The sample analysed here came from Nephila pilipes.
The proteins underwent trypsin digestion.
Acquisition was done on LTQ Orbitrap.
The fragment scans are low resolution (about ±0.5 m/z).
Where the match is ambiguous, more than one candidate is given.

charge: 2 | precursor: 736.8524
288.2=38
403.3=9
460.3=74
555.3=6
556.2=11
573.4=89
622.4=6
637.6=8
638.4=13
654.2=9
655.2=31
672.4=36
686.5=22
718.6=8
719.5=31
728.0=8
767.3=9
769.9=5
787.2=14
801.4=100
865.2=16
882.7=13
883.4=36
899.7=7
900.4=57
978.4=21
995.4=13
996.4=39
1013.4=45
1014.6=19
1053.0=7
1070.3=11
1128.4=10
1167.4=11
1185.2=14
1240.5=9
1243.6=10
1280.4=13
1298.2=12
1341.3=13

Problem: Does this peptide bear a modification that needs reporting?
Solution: The answer is no.

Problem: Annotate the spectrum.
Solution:
288.2 y2
403.3 y3
460.3 y4
573.4 y5
686.5 y6
801.4 y7
1128.4 y10
1243.6 y11
622.4 y11 2+
672.4 b6
787.2 b7
1013.4 b9
1070.3 b10
556.2 b5-NH3
654.2 b6-H2O
655.2 b6-NH3
995.4 b9-H2O
1167.4 b11-H2O
1280.4 b12-H2O
883.4 b8-NH3 or y8-NH3
900.4 y8 or b8
728.0 precursor-H2O 2+

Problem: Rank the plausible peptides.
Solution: DNDNNVDILGDLR
Confidence in the match: confident